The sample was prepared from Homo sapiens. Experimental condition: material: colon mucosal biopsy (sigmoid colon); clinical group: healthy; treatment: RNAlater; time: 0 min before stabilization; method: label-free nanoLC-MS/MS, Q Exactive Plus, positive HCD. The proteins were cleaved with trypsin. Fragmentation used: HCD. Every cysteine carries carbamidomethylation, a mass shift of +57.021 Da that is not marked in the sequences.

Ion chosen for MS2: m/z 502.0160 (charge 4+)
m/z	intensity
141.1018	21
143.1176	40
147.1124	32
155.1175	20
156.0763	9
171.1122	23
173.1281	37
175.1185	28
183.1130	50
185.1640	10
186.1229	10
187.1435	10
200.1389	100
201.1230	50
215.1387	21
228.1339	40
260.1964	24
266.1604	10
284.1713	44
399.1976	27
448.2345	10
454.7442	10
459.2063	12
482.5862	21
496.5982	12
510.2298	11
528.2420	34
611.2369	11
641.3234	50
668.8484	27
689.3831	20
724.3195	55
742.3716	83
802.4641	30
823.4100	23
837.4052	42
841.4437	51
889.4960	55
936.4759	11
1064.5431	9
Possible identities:
1. NLLSEHEQLVVTLEDHK via the M+1 peak | very likely, 90%
PTMs: none
Elemental formula: C87H142N24O30
Calculated monoisotopic mass: 2003.0324 Da
Matched intensity: 57%
Bond coverage: 9 of 16
Source protein: Golgi integral membrane protein 4 (GOLIM4, O00461)
Order taken from the database: N1-L2, L3-L9
Fragment ions: 200.1389 is a2; 742.3716 is y6; 841.4437 is y7; 183.1130 is int LS-H2O; 641.3234 is y5; 201.1230 is int LS; 284.1713 is y2; 228.1339 is b2; 173.1281 is int LS-CO; 528.2420 is y4; 147.1124 is y1; 399.1976 is y3; 215.1387 is int TL; 459.2063 is int TLED; 510.2298 is y4-H2O; 187.1435 is int TL-CO; 266.1604 is y2-H2O; 1064.5431 is b9